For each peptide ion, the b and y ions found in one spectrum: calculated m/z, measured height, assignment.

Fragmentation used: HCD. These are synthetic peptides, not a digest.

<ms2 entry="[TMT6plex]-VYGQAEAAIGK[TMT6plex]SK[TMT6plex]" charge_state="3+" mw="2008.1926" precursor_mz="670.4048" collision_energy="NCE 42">
<peak_mz>329.239 376.276 410.786 439.297 463.308 492.302 495.839 531.358 549.323 566.876 631.398 666.916 677.382 730.945 748.419 759.456 773.953 817.469 820.566 840.988 877.462 877.587 948.499 990.671 1019.536 1061.708 1132.745 1189.641 1261.788 1332.825</peak_mz>
<h>100 27 5 21 37 29 12 8 21 16 6 8 37 3 23 10 3 2 5 11 18 22 17 10 16 9 6 2 4 3</h>
<assignment>"b1" "y1" "y3++" "y4++" "y2" "b2" "y5++" "y6++" "b3" "y7++" "y8++" "y9++" "b4" "y10++" "b5" "y11++" "b11++" "b12++" "y3" "y12++" "b6" "y4" "b7" "y5" "b8" "y6" "y7" "b10" "y8" "y9"</assignment>
</ms2>

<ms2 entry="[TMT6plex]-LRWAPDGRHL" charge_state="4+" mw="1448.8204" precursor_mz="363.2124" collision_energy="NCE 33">
<peak_mz>132.102 213.135 241.645 250.181 269.161 343.221 343.254 347.685 378.740 394.563 427.266 440.249 482.283 484.779 499.355 513.290 591.341 597.310 685.435 694.363 756.472 968.552 1025.573</peak_mz>
<h>24 2 76 29 9 14 5 8 54 47 10 7 10 100 5 15 25 20 2 6 4 3 2</h>
<assignment>"y1" "y3++" "y4++" "b2++" "y2" "b3++" "b1" "y6++" "b4++" "b8+++" "b5++" "b9+++" "y4" "b6++" "b2" "b7++" "b8++" "y5" "b3" "y6" "b4" "b6" "b7"</assignment>
</ms2>

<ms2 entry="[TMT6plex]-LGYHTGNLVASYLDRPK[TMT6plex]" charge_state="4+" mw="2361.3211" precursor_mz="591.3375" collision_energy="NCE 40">
<peak_mz>237.168 315.218 343.254 350.703 372.732 376.276 400.276 401.226 429.274 429.737 473.328 486.759 510.806 521.302 543.301 554.322 563.339 589.840 592.835 628.353 629.430 639.374 695.916 700.398 744.457 752.938 781.449 831.972 857.541 972.510 1020.604 1107.636 1178.673 1277.741 1390.826</peak_mz>
<h>2 32 9 24 1 13 35 16 2 10 38 35 4 3 10 12 100 45 2 1 8 35 13 15 5 6 14 7 3 3 5 11 15 6 1</h>
<assignment>"y2++" "y3++" "b1" "b4++" "y4++" "y1" "b2" "b5++" "y5++" "b6++" "y2" "b7++" "y6++" "y12+++" "b8++" "y7++" "b3" "y8++" "b9++" "b10++" "y3" "y9++" "y10++" "b4" "y4" "y11++" "y12++" "y13++" "y5" "b7" "y6" "y7" "y8" "y9" "y10"</assignment>
</ms2>

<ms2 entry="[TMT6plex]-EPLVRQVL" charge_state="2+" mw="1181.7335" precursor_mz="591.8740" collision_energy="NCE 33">
<peak_mz>132.102 231.170 359.213 412.771 456.266 476.793 515.330 526.327 569.350 614.398 668.418 727.482 824.519</peak_mz>
<h>4 7 100 50 3 22 5 41 25 5 26 1 83</h>
<assignment>"y1" "y2" "b1" "y7++" "b2" "b6++" "y4" "b7++" "b3" "y5" "b4" "y6" "b5"</assignment>
</ms2>

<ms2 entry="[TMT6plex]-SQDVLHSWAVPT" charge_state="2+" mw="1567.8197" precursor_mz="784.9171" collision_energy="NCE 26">
<peak_mz>217.118 316.187 455.253 498.769 560.288 562.790 591.809 626.820 627.327 659.356 676.862 725.388 772.440 909.499 996.531 1253.648 1352.716</peak_mz>
<h>12 2 6 15 3 4 15 3 100 2 85 1 6 4 2 4 9</h>
<assignment>"y2" "y3" "b6++" "b7++" "b3" "y10++" "b8++" "y11++" "b9++" "b4" "b10++" "b11++" "b5" "b6" "b7" "b9" "b10"</assignment>
</ms2>

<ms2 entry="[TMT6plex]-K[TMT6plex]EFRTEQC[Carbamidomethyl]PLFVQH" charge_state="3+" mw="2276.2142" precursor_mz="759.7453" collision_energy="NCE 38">
<peak_mz>156.077 284.135 358.739 383.204 510.324 587.428 625.369 689.398 716.471 769.414 817.940 863.539 874.482 948.016 997.550 1061.580 1249.730</peak_mz>
<h>100 3 1 3 3 4 12 9 4 19 21 1 43 20 3 2 2</h>
<assignment>"y1" "y2" "b2++" "y3" "b4++" "b1" "b6++" "b7++" "b2" "b8++" "b9++" "b3" "b10++" "b11++" "b12++" "b13++" "b6"</assignment>
</ms2>

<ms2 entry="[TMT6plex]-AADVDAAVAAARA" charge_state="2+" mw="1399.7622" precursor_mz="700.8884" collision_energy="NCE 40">
<peak_mz>246.156 301.207 317.193 372.244 388.230 459.267 487.271 586.340 629.373 700.410 772.404 815.437 843.441 914.505 942.509 1013.547 1029.532 1084.584 1100.569</peak_mz>
<h>15 88 15 46 18 10 67 11 100 67 70 12 93 49 11 12 17 7 20</h>
<assignment>"y2" "b1" "y3" "b2" "y4" "y5" "b3" "b4" "y7" "y8" "b6" "y9" "b7" "y10" "b8" "b9" "y11" "b10" "y12"</assignment>
</ms2>

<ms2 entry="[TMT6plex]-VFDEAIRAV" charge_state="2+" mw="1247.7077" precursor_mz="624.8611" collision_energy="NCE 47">
<peak_mz>118.086 189.123 329.239 345.224 458.309 476.307 529.346 530.803 591.334 658.388 720.377 773.415 791.414 904.498 920.484</peak_mz>
<h>9 9 59 18 7 20 26 2 100 44 76 6 38 6 9</h>
<assignment>"y1" "y2" "b1" "y3" "y4" "b2" "y5" "b7++" "b3" "y6" "b4" "y7" "b5" "b6" "y8"</assignment>
</ms2>

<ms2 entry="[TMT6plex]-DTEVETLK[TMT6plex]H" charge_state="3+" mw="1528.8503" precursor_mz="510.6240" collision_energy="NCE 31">
<peak_mz>156.077 257.171 313.713 345.197 364.237 428.758 446.245 478.292 513.335 575.287 593.337 626.419 674.356 687.898 727.466 803.398 856.509 904.446 1017.530</peak_mz>
<h>98 12 11 9 23 5 2 9 39 29 3 8 22 100 7 20 3 10 2</h>
<assignment>"y1" "y2++" "y3++" "b1" "y4++" "y5++" "b2" "y6++" "y2" "b3" "y8++" "y3" "b4" "b8++" "y4" "b5" "y5" "b6" "b7"</assignment>
</ms2>